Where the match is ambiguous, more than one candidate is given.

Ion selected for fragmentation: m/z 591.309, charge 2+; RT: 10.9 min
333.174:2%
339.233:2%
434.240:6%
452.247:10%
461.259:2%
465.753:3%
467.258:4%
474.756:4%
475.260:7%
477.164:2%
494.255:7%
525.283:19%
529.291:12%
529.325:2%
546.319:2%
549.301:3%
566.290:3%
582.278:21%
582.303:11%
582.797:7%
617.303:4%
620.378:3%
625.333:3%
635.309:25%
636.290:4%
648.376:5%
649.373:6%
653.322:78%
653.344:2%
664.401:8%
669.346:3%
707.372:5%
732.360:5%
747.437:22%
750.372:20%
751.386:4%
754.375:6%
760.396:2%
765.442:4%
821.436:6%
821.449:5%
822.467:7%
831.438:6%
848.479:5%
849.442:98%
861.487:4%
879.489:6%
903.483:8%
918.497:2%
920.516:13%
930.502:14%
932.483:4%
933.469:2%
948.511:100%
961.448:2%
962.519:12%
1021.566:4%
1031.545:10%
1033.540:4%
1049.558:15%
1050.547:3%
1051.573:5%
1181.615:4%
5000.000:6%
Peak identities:
333.174: y3
529.291: y5
582.278: b6
582.303: precursor-H2O++
582.797: precursor-NH3++
635.309: b7-H2O
636.290: b7-NH3
653.322: b7
669.346: y7
732.360: b8-H2O
750.372: b8
821.449: a9
831.438: b9-H2O
849.442: b9
861.487: y9-H2O
879.489: y9
920.516: a10
930.502: b10-H2O
948.511: b10
962.519: y10-H2O
1021.566: a11
1031.545: b11-H2O
1049.558: b11
1181.615: precursor
Possible identities:
1. SNTPIS[Dehydrated]APVVTN: moderate
2. SNT[Dehydrated]PISAPVVTN: very low
These differ only in where the modification sits.
Measured neutral mass: 1180.603 Da

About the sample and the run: Peptides were generated by digestion with trypsin. Spectra were acquired by CID fragmentation; the instrument was timsTOF Pro.